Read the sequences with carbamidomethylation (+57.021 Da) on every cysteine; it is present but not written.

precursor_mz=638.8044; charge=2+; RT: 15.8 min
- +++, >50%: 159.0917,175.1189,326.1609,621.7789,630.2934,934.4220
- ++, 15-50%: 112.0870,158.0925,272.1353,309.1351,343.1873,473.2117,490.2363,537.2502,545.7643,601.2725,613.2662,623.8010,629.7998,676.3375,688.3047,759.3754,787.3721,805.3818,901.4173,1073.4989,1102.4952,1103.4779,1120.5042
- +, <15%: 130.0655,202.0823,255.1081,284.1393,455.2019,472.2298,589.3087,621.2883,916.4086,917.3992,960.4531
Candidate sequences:
* WREESVNSNR: near certain
Mods: none | Chemical formula: C52H81N19O19 | Calculated mass: 1275.5956 Da | Precursor mass error: -1.1 ppm | Matched intensity: 80% | Bond coverage: 8 of 9 | Order taken from the database: S8-N9
Assigned peaks:
175.12  y1
490.24  y4
589.31  y5
676.34  y6
805.38  y7
934.42  y8
545.76  y9^2
343.19  b2
472.23  b3
601.27  b4
688.30  b5
787.37  b6
901.42  b7
1102.50  b9
158.09  y1-NH3
272.14  y2-NH3
473.21  y4-NH3
916.41  y8-H2O
917.40  y8-NH3
1073.50  y9-NH3
537.25  y9-NH3^2
326.16  b2-NH3
455.20  b3-NH3
759.38  a6
629.80  p-H2O^2
630.29  p-NH3^2
202.08  internal-NS
112.09  Imm-R-NH3
159.09  Imm-W

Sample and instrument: Conditions of this sample: run type: standard. The method of fragmentation was HCD. Sample: chemically synthesised peptides.